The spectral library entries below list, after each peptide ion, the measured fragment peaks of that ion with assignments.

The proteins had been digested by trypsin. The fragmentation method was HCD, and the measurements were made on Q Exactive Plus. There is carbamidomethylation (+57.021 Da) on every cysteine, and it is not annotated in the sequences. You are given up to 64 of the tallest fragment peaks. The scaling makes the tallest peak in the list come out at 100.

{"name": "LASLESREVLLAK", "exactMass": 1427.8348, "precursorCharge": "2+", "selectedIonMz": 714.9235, "data": [[101.0710,21],[102.0551,10,"imm(E)"],[110.0711,22],[120.0806,24],[129.1019,100,"y(1)-H2O"],[130.0859,45,"y(1)-NH3"],[136.0752,85],[143.0809,15],[147.1123,84,"y(1)"],[157.1329,26,"a(2)"],[169.0965,9],[171.1118,10],[173.1277,13],[175.1181,10],[183.1126,10],[185.1278,24,"b(2)"],[185.1637,10],[187.0708,9],[187.1075,9],[199.1799,18,"internal LL-CO"],[200.1382,26,"y(2)-H2O"],[201.1227,22,"y(2)-NH3"],[214.1181,16],[215.1384,9],[216.0971,9],[218.1489,74,"y(2)"],[227.1741,16,"internal LL"],[228.1334,17],[231.0967,11],[242.1490,11],[265.1180,9],[272.1592,13,"b(3)"],[288.2007,11],[327.2015,14],[331.2318,19,"y(3)"],[355.2321,23],[454.3022,16],[493.2685,11,"b(9)++"],[576.2988,11],[582.8017,9],[622.8631,10,"y(11)++"],[623.3620,10,"y(11)++ 13C"],[645.3181,11],[658.3842,9,"y(12)++"],[691.3234,10],[697.3627,11],[751.3979,10],[850.4589,10],[871.3750,11],[875.4064,44],[886.4714,21],[915.5607,9,"y(8)"],[957.5330,14,"a(9)"],[974.4788,10],[985.5265,30,"b(9)"],[1036.5226,13],[1044.6013,12,"y(9)"],[1070.6207,12,"a(10)"],[1098.6136,60,"b(10)"],[1183.7029,15,"a(11)"],[1211.6958,40,"b(11)"],[1244.7153,15,"y(11)"],[1254.7437,13,"a(12)"],[1282.7301,25,"b(12)"]]}
Probability correct: 99%

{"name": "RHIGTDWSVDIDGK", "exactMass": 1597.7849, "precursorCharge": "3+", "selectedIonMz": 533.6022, "data": [[112.0866,7,"imm(R-NH3)"],[115.0863,8],[120.0804,52],[129.0658,7],[129.1017,100,"y(1)-H2O"],[130.0646,57],[130.0856,33,"y(1)-NH3"],[136.0751,90],[141.1012,8],[143.1171,15,"internal IG-CO"],[147.1121,49,"y(1)"],[155.0804,7],[157.1328,15],[159.0763,10,"internal GT"],[159.0908,85,"imm(W)"],[159.1110,18],[171.1120,9,"internal IG"],[173.0913,10],[173.1277,19],[175.1181,23],[185.1280,10],[185.1638,13],[186.1227,10,"y(2)-H2O"],[187.1066,15,"y(2)-NH3"],[187.1427,11],[201.1224,28,"internal DI-CO"],[204.1333,49,"y(2)"],[207.1112,11],[215.1374,11],[229.1167,10,"internal DI"],[232.1386,8],[244.1641,11],[249.1590,28],[258.1451,10],[277.1551,16],[294.1648,20,"b(2)"],[302.1351,11,"y(3)-NH3"],[319.1599,40,"y(3)"],[340.6754,36,"b(6)++"],[407.2505,12,"b(3)"],[419.7146,8],[432.2442,23,"y(4)"],[462.8067,15],[464.2721,8,"b(4)"],[473.7520,8],[476.8069,13],[519.3494,27],[547.2676,38,"y(5)"],[548.2842,8],[604.3004,14],[646.3372,23,"y(6)"],[662.3332,7,"b(6)-H2O"],[663.3215,9,"b(6)-NH3"],[680.3439,83,"b(6)"],[717.3808,8],[733.3679,43,"y(7)"],[788.4260,19],[806.3833,16],[823.4217,12],[824.4057,9],[867.4193,7],[919.4470,7,"y(8)"],[935.4387,12,"b(8)-H2O"],[953.4525,8,"b(8)"]]}
Probability correct: 99%

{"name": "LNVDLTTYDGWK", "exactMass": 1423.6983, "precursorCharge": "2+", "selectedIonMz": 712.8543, "data": [[101.0708,19],[102.0548,21],[110.0710,42],[115.0864,16],[120.0803,75],[129.1017,100,"y(1)-H2O"],[130.0856,29,"y(1)-NH3"],[136.0751,87,"imm(Y)"],[141.1016,11],[143.0807,9],[143.1173,20],[147.1120,58,"y(1)"],[155.0807,10],[157.1328,12],[159.0757,15],[159.0908,20,"imm(W)"],[169.0963,14],[169.1328,18],[171.1119,17],[173.1275,30],[175.1183,17],[183.1120,22],[183.1478,10],[185.1275,13],[185.1640,25],[186.1225,18],[187.0707,11],[187.1067,17],[187.1432,16],[197.1276,17],[199.1794,13],[200.1382,16,"a(2)"],[201.1225,30],[211.1063,23,"b(2)-NH3"],[213.1585,14],[214.1172,12],[215.1379,26],[226.1172,9],[228.1330,94,"b(2)"],[229.1163,13],[235.1049,10],[240.1320,11],[243.1311,15],[244.1637,12],[282.1794,12],[327.2012,9,"b(3)"],[329.1437,10,"internal NVD"],[390.2110,27,"y(3)"],[425.1985,11,"b(4)-NH3"],[442.2249,9,"b(4)"],[505.2373,35,"y(4)"],[509.2692,11],[668.2960,15,"y(5)"],[769.3411,18,"y(6)"],[822.4424,11],[822.7684,12],[870.3898,34,"y(7)"],[908.5003,18],[961.8290,13],[962.1520,12],[983.4787,18,"y(8)"],[1006.5574,17],[1098.5016,25,"y(9)"],[1197.5709,16,"y(10)"]]}
Probability correct: 99%

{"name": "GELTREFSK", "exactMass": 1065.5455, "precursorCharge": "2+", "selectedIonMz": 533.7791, "data": [[74.0605,12,"imm(T)"],[84.0449,11,"imm(E-H2O)"],[84.0812,73,"imm(K-NH3)"],[86.0969,79,"imm(L/I)"],[97.6659,9],[101.0713,7],[101.1075,6,"imm(K)"],[102.0551,12,"imm(E)"],[110.0715,18],[112.0872,6,"imm(R-NH3)"],[115.0867,5],[120.0807,24,"imm(F)"],[129.1022,100,"y(1)-H2O"],[130.0861,46,"y(1)-NH3"],[136.0756,25],[141.0656,20],[147.1126,79,"y(1)"],[159.0762,36,"a(2)"],[171.1125,7],[173.0921,8],[175.1188,10],[187.0712,40,"b(2)"],[198.0874,8],[201.1236,9],[204.1341,5],[216.1333,11,"y(2)-H2O"],[217.0809,8],[229.1182,7],[234.1445,34,"y(2)"],[239.0944,11],[246.1807,7],[248.1606,6],[258.1454,5],[288.1199,23],[317.2167,11],[359.1942,6],[381.2138,9,"y(3)"],[387.1914,7],[403.2124,6],[440.7475,25,"y(7)++"],[448.2755,5],[505.2719,7,"y(8)++"],[515.2789,6],[516.2646,6],[524.7808,12,"precursor-H2O++"],[525.2717,8,"precursor-NH3++"],[557.2976,7,"b(5)"],[648.3900,6],[658.3485,7,"a(6)"],[666.3543,7,"y(5)"],[686.3446,14,"b(6)"],[749.3986,8,"y(6)-H2O"],[750.3872,7],[767.4056,24,"y(6)"],[805.4208,15,"a(7)"],[833.4127,21,"b(7)"],[850.4743,6],[862.4675,6,"y(7)-H2O"],[863.4623,7,"y(7)-NH3"],[880.4886,25,"y(7)"],[892.4545,10,"a(8)"],[902.4246,7,"b(8)-H2O"],[920.4467,20,"b(8)"],[938.4612,10]]}
Probability correct: 99%